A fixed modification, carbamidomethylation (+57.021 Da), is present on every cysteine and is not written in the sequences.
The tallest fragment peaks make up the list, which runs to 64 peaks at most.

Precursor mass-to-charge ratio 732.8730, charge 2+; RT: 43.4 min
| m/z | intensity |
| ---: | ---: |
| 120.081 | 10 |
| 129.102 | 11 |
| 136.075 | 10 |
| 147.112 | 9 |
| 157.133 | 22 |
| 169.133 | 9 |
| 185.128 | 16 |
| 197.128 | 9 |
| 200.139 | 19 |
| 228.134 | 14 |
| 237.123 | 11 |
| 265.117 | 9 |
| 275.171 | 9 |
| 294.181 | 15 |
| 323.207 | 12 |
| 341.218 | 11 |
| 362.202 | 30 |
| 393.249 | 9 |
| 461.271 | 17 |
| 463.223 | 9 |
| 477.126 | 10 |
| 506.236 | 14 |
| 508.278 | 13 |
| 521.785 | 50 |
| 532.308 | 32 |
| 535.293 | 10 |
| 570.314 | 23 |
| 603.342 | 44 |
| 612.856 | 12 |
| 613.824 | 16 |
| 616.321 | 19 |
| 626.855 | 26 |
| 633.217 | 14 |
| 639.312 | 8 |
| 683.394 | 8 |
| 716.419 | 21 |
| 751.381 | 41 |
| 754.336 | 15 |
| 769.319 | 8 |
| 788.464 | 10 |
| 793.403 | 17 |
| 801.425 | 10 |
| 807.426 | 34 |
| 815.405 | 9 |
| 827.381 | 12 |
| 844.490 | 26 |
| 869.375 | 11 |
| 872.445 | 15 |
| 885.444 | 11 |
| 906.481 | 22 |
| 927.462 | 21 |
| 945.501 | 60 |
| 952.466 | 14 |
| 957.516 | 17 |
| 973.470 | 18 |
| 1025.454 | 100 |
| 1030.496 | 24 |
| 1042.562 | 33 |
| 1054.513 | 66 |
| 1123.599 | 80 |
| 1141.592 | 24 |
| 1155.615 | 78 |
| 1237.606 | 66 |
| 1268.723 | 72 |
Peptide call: QVLVGVDDMDVFK
Estimated confidence: confident
Lower-ranked matches: -
Modifications: none; Precursor mass error: -1.1 ppm; Intensity explained: 22%; Cleavages seen: 10 of 12; Observed mass: 1463.731 Da; Order taken from the database: Q1-V2, G5-V6
Fragment matches:
imm. F 120.081
y(1)-H2O 129.102
y(1) 147.112
a(2) 200.139
b(2) 228.134
y(2) 294.181
b(3)-H2O 323.207
b(3) 341.218
y(3) 393.249
internal DDMD 477.126
y(4) 508.278
y(5) 639.312
y(6) 754.336
y(7) 869.375
y(9) 1025.454
y(11) 1237.606

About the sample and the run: The analysed material came from Polytomella sp. SAG 198.80. Recorded for this sample: strain: SAG 198.80; material: cells; medium: HBP medium with butyrate (1 gC/L); time: exponential growth phase. Digestion: trypsin. Instrument for these spectra: Q Exactive HF.